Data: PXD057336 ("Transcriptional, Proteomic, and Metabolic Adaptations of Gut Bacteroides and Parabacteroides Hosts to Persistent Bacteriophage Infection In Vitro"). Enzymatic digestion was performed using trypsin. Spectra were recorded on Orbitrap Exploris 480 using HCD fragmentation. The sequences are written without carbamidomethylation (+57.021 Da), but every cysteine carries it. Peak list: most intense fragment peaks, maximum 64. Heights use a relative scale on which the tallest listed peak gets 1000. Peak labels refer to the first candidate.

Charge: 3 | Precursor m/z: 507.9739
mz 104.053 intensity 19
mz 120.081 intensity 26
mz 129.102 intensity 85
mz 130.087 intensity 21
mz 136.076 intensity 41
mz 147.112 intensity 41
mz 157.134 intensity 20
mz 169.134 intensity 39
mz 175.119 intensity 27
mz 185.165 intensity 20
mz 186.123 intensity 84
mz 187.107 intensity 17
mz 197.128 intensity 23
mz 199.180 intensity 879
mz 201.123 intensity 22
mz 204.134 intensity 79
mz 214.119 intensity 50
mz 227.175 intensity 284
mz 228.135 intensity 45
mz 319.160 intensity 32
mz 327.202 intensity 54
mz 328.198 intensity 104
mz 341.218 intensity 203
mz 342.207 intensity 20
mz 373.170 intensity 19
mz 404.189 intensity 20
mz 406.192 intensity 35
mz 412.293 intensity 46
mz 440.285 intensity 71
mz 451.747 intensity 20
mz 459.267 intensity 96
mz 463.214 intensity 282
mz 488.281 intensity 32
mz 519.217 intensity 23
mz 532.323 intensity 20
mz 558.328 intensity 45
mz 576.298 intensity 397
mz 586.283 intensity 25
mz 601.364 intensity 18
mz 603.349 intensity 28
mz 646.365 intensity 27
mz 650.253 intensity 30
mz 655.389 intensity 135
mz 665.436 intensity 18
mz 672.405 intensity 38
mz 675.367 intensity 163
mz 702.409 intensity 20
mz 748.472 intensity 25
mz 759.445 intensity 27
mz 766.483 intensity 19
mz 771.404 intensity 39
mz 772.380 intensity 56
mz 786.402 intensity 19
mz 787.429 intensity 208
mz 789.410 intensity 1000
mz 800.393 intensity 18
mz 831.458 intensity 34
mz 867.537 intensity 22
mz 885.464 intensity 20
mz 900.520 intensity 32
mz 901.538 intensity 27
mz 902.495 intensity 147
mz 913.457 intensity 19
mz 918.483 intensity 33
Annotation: y1 +R (175.12) | y5 (459.27) | y7 +PV (655.39) | y7^2 (328.20) | b7 (665.44) | b8 +T (766.48) | b9 +T (867.54) | b11^2 +PV (532.32) | b8-H2O (748.47) | a2 (129.10)
Leading candidate: VGIKGPLTTPVGGGIR (90%)
Monoisotopic mass: 1520.9039 Da
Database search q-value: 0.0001
Neutral mass: 1520.900 Da
Stretches of unproven order: V1-L7, P10-V11, G12-I15
Looks chimeric with: IINVLGSDGK (2+), giving y1 (147.11) | y2 (204.13) | b2 (227.18) | y3 (319.16) | b3 (341.22) | y4 (406.19) | b4 (440.29) | y5 (463.21) | y6 (576.30) | y7 (675.37) | y8 (789.41) | y9 (902.50)